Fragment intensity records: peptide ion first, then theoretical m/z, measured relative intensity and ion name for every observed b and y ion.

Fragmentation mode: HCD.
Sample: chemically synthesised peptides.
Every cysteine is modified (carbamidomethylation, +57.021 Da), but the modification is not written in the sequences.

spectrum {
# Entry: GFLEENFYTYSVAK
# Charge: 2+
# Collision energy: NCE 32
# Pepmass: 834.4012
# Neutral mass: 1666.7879
# m/z (Th), Int., ion
147.1128, 26, y1
205.0972, 100, b2
218.1499, 96, y2
317.2183, 22, y3
318.1812, 53, b3
404.2504, 63, y4
447.2238, 11, b4
567.3137, 61, y5
668.3614, 74, y6
690.3093, 5, b6
831.4247, 79, y7
837.3777, 4, b7
978.4931, 39, y8
1092.5360, 47, y9
1221.5786, 54, y10
1264.5521, 4, b10
1350.6212, 51, y11
1463.7053, 11, y12
}

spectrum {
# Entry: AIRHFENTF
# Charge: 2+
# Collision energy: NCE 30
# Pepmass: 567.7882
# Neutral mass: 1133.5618
# m/z (Th), Int., ion
166.0863, 18, y1
267.1339, 24, y2
313.1821, 11, b5^2
341.2296, 17, b3
377.7034, 40, b6^2
434.7249, 100, b7^2
478.2885, 30, b4
485.2487, 65, b8^2
625.3569, 23, b5
754.3995, 47, b6
868.4424, 41, b7
950.4479, 11, y7
}

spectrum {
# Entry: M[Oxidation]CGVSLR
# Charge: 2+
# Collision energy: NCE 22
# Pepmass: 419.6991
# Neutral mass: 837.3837
# m/z (Th), Int., ion
175.1190, 8, y1
288.2030, 11, y2
308.0733, 31, b2
346.1814, 4, y6^2
365.0948, 8, b3
375.2350, 53, y3
464.1632, 9, b4
474.3035, 23, y4
531.3250, 100, y5
691.3556, 30, y6
}

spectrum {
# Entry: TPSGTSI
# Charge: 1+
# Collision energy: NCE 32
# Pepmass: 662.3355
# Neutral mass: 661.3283
# m/z (Th), Int., ion
132.1019, 5, y1
199.1077, 99, b2
219.1339, 35, y2
286.1397, 38, b3
320.1816, 8, y3
343.1612, 84, b4
444.2089, 82, b5
464.2351, 15, y5
531.2409, 29, b6
561.2878, 100, y6
}

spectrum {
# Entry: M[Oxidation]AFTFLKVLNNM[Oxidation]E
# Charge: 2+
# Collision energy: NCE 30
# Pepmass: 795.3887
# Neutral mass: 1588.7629
# m/z (Th), Int., ion
148.0604, 6, y1
219.0798, 100, b2
295.0958, 45, y2
366.1482, 93, b3
409.1388, 28, y3
467.1959, 22, b4
523.1817, 18, y4
534.3015, 1, b9^2
614.2643, 12, b5
636.2657, 12, y5
648.3445, 7, b11^2
721.8622, 5, b12^2
727.3484, 17, b6
735.3342, 8, y6
855.4433, 5, b7
863.4291, 27, y7
954.5117, 23, b8
976.5132, 27, y8
1067.5958, 17, b9
1123.5817, 22, y9
1181.6387, 10, b10
1224.6293, 35, y10
1295.6816, 5, b11
1371.6978, 17, y11
1442.7170, 2, b12
}

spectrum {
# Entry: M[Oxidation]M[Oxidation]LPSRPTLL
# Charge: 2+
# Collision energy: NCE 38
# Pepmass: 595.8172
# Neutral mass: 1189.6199
# m/z (Th), Int., ion
132.1019, 3, y1
245.1860, 2, y2
295.0781, 29, b2
392.2398, 1, y7^2
408.1621, 3, b3
443.2864, 4, y4
599.3875, 1, y5
686.4196, 6, y6
783.4723, 100, y7
896.5564, 28, y8
1043.5918, 1, y9
}

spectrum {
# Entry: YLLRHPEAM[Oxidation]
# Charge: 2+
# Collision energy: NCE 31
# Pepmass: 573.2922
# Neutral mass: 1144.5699
# m/z (Th), Int., ion
166.0532, 35, y1
237.0903, 50, y2
277.1547, 23, b2
366.1329, 9, y3
435.2185, 9, y7^2
455.2507, 87, b7^2
463.1857, 58, y4
490.7693, 28, b8^2
491.7606, 13, y8^2
546.3398, 60, b4
683.3987, 100, b5
756.3458, 18, y6
869.4298, 53, y7
909.4941, 42, b7
}

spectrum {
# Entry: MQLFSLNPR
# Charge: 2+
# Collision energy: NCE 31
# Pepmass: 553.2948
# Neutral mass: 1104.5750
# m/z (Th), Int., ion
175.1190, 2, y1
260.1064, 66, b2
272.1717, 9, y2
373.1904, 16, b3
386.2146, 7, y3
499.2987, 9, y4
586.3307, 36, y5
733.3992, 73, y6
846.4832, 100, y7
974.5418, 8, y8
}

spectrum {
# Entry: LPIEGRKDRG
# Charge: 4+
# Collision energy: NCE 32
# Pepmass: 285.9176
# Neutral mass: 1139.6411
# m/z (Th), Int., ion
211.1260, 1, y5^3
211.1441, 4, b2
232.1404, 37, y2
316.1854, 12, y5^2
344.6961, 64, y6^2
347.1674, 16, y3
409.2174, 75, y7^2
453.2708, 1, b4
465.7594, 100, y8^2
475.2623, 25, y4
}

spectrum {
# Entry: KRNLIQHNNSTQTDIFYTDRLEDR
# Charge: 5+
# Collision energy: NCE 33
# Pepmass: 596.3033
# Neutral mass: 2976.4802
# m/z (Th), Int., ion
175.1190, 36, y1
290.1459, 17, y2
344.6905, 22, y5^2
373.5441, 9, b9^3
402.2039, 5, y6^2
402.5548, 7, b10^3
445.7696, 5, b7^2
452.7278, 22, y7^2
502.7910, 9, b8^2
512.3303, 3, b4
532.2725, 3, y4
534.2595, 62, y8^2
559.8125, 24, b9^2
603.3286, 14, b10^2
607.7936, 100, y9^2
625.4144, 5, b5
653.8524, 14, b11^2
664.3357, 55, y10^2
688.3737, 3, y5
717.8817, 14, b12^2
721.8492, 33, y11^2
753.4730, 5, b6
768.4055, 3, b13^2
772.3730, 34, y12^2
825.9189, 22, b14^2
836.4023, 7, y13^2
890.5319, 3, b7
}

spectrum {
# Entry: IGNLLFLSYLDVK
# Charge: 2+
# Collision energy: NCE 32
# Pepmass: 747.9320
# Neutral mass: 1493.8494
# m/z (Th), Int., ion
147.1128, 8, y1
171.1128, 10, b2
246.1812, 20, y2
285.1557, 100, b3
361.2082, 17, y3
398.2398, 34, b4
474.2922, 13, y4
511.3239, 7, b5
637.3555, 13, y5
658.3923, 4, b6
724.3876, 34, y6
837.4716, 33, y7
984.5400, 73, y8
1097.6241, 41, y9
1210.7081, 6, y10
1324.7511, 2, y11
1381.7726, 7, y12
}

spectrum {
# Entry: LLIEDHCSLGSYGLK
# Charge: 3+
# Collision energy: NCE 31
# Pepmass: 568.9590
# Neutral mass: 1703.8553
# m/z (Th), Int., ion
147.1128, 12, y1
227.1754, 30, b2
260.1969, 5, y2
317.2183, 9, y3
480.2816, 6, y4
561.2740, 24, y10^2
567.3137, 2, y5
618.7875, 21, y11^2
624.3351, 18, y6
683.3088, 27, y12^2
737.4192, 7, y7
739.8508, 100, y13^2
796.3929, 33, y14^2
824.4512, 16, y8
968.4506, 2, b8
984.4819, 20, y9
1121.5408, 5, y10
1236.5677, 4, y11
1365.6104, 2, y12
}

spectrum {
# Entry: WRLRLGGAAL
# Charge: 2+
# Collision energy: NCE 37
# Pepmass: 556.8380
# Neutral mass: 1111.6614
# m/z (Th), Int., ion
132.1019, 100, y1
203.1390, 75, y2
343.1877, 22, b2
420.2536, 18, b7^2
455.7721, 25, b8^2
456.2718, 20, b3
463.7983, 22, y9^2
491.2907, 29, b9^2
657.4042, 35, y7
770.4883, 100, y8
}

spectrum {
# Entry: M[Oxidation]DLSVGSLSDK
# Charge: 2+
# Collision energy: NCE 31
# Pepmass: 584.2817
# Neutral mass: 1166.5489
# m/z (Th), Int., ion
147.1128, 8, y1
262.1397, 8, y2
263.0696, 74, b2
349.1718, 23, y3
376.1537, 45, b3
462.2558, 10, y4
463.1857, 5, b4
549.2878, 11, y5
606.3093, 72, y6
705.3777, 39, y7
792.4098, 100, y8
905.4938, 36, y9
1020.5208, 14, y10
}